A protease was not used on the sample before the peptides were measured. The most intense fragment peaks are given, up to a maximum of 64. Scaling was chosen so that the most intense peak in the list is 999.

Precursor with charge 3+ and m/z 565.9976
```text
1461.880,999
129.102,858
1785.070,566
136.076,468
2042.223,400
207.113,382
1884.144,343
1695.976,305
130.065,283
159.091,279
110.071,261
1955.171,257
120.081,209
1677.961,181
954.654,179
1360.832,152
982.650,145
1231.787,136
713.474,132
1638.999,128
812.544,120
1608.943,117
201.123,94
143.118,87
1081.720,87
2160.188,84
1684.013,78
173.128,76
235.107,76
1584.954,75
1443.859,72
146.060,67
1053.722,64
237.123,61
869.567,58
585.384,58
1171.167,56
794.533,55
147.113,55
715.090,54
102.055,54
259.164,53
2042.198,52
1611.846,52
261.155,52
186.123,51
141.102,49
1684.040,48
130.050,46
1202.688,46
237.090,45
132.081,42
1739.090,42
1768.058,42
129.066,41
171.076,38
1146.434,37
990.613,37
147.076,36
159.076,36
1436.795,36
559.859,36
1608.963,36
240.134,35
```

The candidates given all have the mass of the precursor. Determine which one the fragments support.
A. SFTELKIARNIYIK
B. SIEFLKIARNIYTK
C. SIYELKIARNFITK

Candidate A: SFTELKIARNIYIK. Compare the matched b and y ions: 9 for A, 3 for B and 3 for C.

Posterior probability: 99%
What each peak is: 102.055 E immonium, 120.081 F immonium, 129.102 y1-H2O, 136.076 Y immonium, 147.113 y1, 207.113 a2, 235.107 b2, 559.859 y9++, 990.613 y8, 1231.787 y10, 1360.832 y11, 1436.795 b12, 1443.859 y12-H2O, 1461.880 y12, 1608.943 y13, 1695.976 parent